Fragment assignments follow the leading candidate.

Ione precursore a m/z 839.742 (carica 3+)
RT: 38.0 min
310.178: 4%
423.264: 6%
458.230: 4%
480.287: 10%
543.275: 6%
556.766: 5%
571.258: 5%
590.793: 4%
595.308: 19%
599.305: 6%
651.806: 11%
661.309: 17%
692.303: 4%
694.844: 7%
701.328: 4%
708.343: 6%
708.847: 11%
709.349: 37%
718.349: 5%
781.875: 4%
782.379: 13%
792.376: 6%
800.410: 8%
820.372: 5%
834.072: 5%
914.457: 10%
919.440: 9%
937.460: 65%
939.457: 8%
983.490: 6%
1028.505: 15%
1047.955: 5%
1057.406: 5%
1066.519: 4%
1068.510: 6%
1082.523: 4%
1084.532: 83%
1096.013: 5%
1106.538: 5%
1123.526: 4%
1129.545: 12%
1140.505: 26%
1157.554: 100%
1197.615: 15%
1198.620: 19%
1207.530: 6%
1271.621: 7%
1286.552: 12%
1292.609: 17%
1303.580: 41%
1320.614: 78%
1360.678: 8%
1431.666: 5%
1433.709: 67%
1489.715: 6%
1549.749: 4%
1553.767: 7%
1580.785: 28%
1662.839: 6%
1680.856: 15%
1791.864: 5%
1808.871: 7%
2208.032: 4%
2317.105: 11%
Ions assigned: 310.18 y2; 423.26 y3; 480.29 y4; 590.79 y10-NH3++; 595.31 y5; 599.31 y10++; 651.81 b11-H2O++; 708.34 b12-H2O++; 708.85 b12-NH3++; 709.35 y6; 781.88 b13-H2O++; 782.38 b13-NH3++; 800.41 b7; 820.37 y7-H2O; 834.07 prec-NH3+++; 914.46 b8; 919.44 y8-H2O; 937.46 y8; 1028.51 b9; 1066.52 y9-H2O; 1084.53 y9; 1096.01 b19-NH3++; 1129.55 a10; 1140.51 b10-NH3; 1157.55 b10; 1197.62 y10; 1198.62 y10 iso1; 1292.61 a11; 1303.58 b11-NH3; 1320.61 b11; 1360.68 y11; 1433.71 b12; 1489.72 y12; 1580.79 b13; 1791.86 b15-NH3; 1808.87 b15; 2208.03 b19; 2317.11 y19
Peptide candidates:
#1 VTIKDDQNNEYLFVENN[Deamidated]GIYK	almost certain, 98%
Modified residues: deamidation on N17; Explained intensity: 82%; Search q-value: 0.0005; Protein: Hypothetical lipoprotein (Fjoh_1435, A5FK08); Location: 73-93; Order not fixed by the main ion series: V1-T2, I3-Q7, V14-E15, Y20-K21

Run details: The sample was obtained from Flavobacterium johnsoniae. Peptides were generated by digestion with trypsin. The instrument used was timsTOF Pro.